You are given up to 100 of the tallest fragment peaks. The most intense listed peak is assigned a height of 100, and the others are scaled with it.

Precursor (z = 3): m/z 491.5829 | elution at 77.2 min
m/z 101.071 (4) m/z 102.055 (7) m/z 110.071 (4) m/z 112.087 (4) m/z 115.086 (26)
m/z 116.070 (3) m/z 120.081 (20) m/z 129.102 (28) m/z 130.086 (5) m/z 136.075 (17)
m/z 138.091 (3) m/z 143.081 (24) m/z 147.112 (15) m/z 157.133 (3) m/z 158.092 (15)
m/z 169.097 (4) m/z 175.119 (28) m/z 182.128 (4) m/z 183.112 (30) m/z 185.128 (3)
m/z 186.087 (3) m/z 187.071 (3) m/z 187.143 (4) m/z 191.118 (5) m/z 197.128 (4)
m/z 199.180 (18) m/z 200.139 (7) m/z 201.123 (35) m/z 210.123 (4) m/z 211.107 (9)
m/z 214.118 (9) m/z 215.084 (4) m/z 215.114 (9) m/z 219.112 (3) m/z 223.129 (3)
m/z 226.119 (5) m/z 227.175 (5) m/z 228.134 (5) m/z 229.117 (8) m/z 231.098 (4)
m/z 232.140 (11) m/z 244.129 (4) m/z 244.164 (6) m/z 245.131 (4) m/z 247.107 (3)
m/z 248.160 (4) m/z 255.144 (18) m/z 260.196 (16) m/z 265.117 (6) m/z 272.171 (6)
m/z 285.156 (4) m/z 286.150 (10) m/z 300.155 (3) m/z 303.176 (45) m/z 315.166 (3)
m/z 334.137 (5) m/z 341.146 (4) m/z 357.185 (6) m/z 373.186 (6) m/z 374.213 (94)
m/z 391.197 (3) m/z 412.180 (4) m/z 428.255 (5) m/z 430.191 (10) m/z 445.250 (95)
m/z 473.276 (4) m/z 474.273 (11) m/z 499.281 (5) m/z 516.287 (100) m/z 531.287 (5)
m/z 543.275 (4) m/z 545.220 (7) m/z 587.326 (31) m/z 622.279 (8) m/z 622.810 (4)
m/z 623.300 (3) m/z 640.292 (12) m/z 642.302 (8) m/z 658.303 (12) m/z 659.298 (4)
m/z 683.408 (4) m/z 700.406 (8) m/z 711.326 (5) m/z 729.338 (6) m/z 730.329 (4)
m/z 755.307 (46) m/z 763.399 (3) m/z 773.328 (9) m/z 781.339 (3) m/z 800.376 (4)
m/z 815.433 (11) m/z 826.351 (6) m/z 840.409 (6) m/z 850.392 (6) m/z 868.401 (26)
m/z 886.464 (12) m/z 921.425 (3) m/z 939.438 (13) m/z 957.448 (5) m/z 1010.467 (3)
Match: EVDDKADLAAAAAGR
Confidence in the match: 99%
Modifications: none | Chemical formula: C60H101N19O24 | Monoisotopic mass: 1471.7267 Da | Share of listed intensity explained: 62% | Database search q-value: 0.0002 | Organism: Vibrio cholerae | Residues the ladder does not order: E1-V2, D3-K5
Peak assignments: y1 at 175.119 | y2 at 232.140 | y3 at 303.176 | y4 at 374.213 | y5 at 445.250 | y5++ at 223.129 | y6 at 516.287 | y7 at 587.326 | y8 at 700.406 | y9 at 815.433 | y10 at 886.464 | y13++ at 622.810 | b2 at 229.117 | b6 at 658.303 | b7 at 773.328 | b9 at 957.448 | y1-NH3 at 158.092 | y2-NH3 at 215.114 | y3-NH3 at 286.150 | y4-NH3 at 357.185 | b2-H2O at 211.107 | b6-H2O at 640.292 | b8-H2O at 868.401 | b9-H2O at 939.438 | b10-H2O at 1010.467 | a1 at 102.055 | a2 at 201.123 | int. AA-CO at 115.086 | int. AA at 143.081 | int. LA-CO at 157.133 | int. LA at 185.128 | int. AD at 187.071 | int. KA at 200.139 | int. AAA at 214.118 | int. DK at 244.129 | int. AAAA at 285.156 | int. ADL at 300.155 | int. DKA at 315.166 | int. DDKA at 430.191 | Imm-R-NH3 at 112.087

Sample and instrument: Sample from Vibrio cholerae O1 biovar El Tor str. N16961. Enzyme: trypsin. Peptides were fragmented with HCD and the spectra were recorded on Q Exactive Plus.